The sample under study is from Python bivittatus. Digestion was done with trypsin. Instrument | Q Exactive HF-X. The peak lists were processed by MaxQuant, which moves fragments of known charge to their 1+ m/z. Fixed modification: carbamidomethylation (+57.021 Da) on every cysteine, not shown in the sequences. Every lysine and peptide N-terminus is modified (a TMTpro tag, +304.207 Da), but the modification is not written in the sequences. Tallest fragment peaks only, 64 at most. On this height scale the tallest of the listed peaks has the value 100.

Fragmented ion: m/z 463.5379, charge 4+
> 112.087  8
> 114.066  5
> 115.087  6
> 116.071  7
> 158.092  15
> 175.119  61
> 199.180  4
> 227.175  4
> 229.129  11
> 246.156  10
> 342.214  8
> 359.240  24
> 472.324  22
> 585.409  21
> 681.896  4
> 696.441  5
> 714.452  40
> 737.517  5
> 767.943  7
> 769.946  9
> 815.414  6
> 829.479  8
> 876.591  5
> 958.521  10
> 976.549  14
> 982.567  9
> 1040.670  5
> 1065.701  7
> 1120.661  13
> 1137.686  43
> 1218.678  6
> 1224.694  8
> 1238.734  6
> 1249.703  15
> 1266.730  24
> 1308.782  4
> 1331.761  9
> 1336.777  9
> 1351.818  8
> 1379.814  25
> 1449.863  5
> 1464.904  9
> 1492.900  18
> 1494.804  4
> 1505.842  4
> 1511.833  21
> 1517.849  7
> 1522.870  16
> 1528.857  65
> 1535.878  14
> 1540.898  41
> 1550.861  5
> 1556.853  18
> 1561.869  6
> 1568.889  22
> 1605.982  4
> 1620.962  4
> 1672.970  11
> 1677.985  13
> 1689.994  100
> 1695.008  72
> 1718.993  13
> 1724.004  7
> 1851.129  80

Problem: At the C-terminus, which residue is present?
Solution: Residue: arginine (R).

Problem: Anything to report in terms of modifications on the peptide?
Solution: No, there is none to report.

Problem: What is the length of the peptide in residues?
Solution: 10 amino acid residues.

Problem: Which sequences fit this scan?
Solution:
1) KREDELILAR	99%

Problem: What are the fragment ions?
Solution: 112.087 [imm(R-NH3)]; 158.092 [y(1)-NH3]; 175.119 [y(1)]; 229.129 [y(2)-NH3]; 246.156 [y(2)]; 342.214 [y(3)-NH3]; 359.240 [y(3)]; 472.324 [y(4)]; 585.409 [y(5)]; 681.896 [b(6)-NH3++]; 696.441 [y(6)-H2O]; 714.452 [y(6)]; 737.517 [b(1)]; 829.479 [y(7)]; 876.591 [b(2)-NH3]; 958.521 [y(8)]; 1120.661 [b(4)-NH3]; 1137.686 [b(4)]; 1238.734 [a(5)]; 1249.703 [b(5)-NH3]; 1266.730 [b(5)]; 1351.818 [a(6)]; 1379.814 [b(6)]; 1464.904 [a(7)]; 1492.900 [b(7)]; 1605.982 [b(8)]; 1851.129 [p]

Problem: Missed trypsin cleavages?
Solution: 2 missed: after K1 and R2.

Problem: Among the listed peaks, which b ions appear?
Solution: b1, b4, b5, b6, b7 and b8.

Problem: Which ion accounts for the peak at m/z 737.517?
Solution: The signal at m/z 737.517 corresponds to b(1), namely the first residue (K), charge 1+.

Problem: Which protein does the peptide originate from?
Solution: Complement C3 (C3, A0A9F2KVZ1), residues 730 to 739.